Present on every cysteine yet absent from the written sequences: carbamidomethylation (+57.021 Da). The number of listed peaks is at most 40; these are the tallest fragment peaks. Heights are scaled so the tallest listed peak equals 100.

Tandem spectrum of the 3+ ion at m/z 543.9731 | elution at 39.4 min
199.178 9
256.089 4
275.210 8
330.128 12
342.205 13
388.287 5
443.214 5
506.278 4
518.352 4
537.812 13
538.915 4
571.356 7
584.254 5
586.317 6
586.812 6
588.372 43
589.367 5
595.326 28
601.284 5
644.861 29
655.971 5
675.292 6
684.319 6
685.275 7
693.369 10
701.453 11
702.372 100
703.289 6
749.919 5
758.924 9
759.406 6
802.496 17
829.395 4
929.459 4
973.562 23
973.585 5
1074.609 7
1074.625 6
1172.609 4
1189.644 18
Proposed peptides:
1. LIDVDTGNTIAEIKK - almost certain
Mods: none; Elemental formula: C71H124N18O25; Mass error: -0.6 ppm; Matched intensity: 84%; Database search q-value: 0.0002; Taxon: Candidatus Lokiarchaeum; Order not fixed by the main ion series: G7-N8, A11-E12
What each peak is: {"199.178": "a2", "275.210": "y2", "330.128": "int DVD", "342.205": "b3", "388.287": "y3", "443.214": "int IDVD", "506.278": "y14+++", "537.812": "y10++", "571.356": "y5-NH3", "586.317": "y11-H2O++", "586.812": "y11-NH3++", "588.372": "y5", "595.326": "y11++", "644.861": "y12++", "693.369": "y13-H2O++", "701.453": "y6", "702.372": "y13++", "749.919": "y14-H2O++", "758.924": "y14++", "802.496": "y7", "929.459": "b9", "973.562": "y9", "1074.609": "y10", "1172.609": "y11-NH3", "1189.644": "y11"}

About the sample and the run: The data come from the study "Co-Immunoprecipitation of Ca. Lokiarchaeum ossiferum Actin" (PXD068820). Sample species: Candidatus Lokiarchaeum ossiferum. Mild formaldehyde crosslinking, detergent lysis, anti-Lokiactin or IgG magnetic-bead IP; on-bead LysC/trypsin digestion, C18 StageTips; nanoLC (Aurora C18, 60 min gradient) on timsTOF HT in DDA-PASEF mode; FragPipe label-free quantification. Sample conditions: material: formaldehyde-crosslinked cell lysate; treatment: anti-Lokiactin antibody pull-down; extract: immunoprecipitation, on-bead digest. The digesting enzyme was trypsin. Spectrometer: timsTOF HT.